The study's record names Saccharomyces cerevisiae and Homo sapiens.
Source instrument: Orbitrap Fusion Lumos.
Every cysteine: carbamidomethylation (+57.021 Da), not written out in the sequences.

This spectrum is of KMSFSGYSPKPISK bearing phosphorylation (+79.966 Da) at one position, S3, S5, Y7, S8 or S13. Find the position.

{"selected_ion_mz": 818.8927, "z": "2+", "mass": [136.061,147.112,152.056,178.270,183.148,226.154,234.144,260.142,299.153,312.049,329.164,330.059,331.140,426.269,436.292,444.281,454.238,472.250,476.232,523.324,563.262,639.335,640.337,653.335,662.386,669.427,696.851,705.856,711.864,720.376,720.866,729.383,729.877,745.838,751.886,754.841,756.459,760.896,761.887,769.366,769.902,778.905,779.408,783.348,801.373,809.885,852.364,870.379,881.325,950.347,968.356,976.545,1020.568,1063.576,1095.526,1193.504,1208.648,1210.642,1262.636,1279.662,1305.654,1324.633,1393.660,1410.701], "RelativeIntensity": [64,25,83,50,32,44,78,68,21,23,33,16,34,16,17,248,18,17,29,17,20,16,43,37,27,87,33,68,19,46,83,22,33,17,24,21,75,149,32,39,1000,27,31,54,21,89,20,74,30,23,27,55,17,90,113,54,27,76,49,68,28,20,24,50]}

With the modification on S3 there is a fit to y10 at 1063.576 and y11 at 1210.642; with it on S5 there is not. Supporting ion data: y9 at 976.545, y10 at 1063.576 and y11 at 1210.642. Fit: S3, not Y7. The signal assigned to y7 at 756.459, y10 at 1063.576 and y11 at 1210.642 is compatible with S3 and not with S8. KMS(+79.97)FSGYSPKPISK, modified at S3.

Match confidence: 99%
Annotation:
y1	147.112
y2	234.144
y4	444.281
y6	669.427
y7	756.459
y9	976.545
y10	1063.576
y11	1210.642
y13++	754.841
b2	260.142
b7	881.325
b8	968.356
b10	1193.504
b13++	745.838
y4-H2O	426.269
y12-H3PO4	1279.662
y12-H3PO4++	640.337
y13-H3PO4	1410.701
y13-H3PO4++	705.856
b3-H3PO4	329.164
b4-H3PO4	476.232
b5-H3PO4	563.262
b7-H3PO4	783.348
b8-H3PO4	870.379
b8-H2O	950.347
b10-H3PO4	1095.526
b12-H3PO4	1305.654
b12-H3PO4++	653.335
b13-H3PO4++	696.851
precursor-H3PO4++	769.902
precursor-H2O++	809.885
internal-PK	226.154
internal-PKPI	436.292
internal-PKPIS	523.324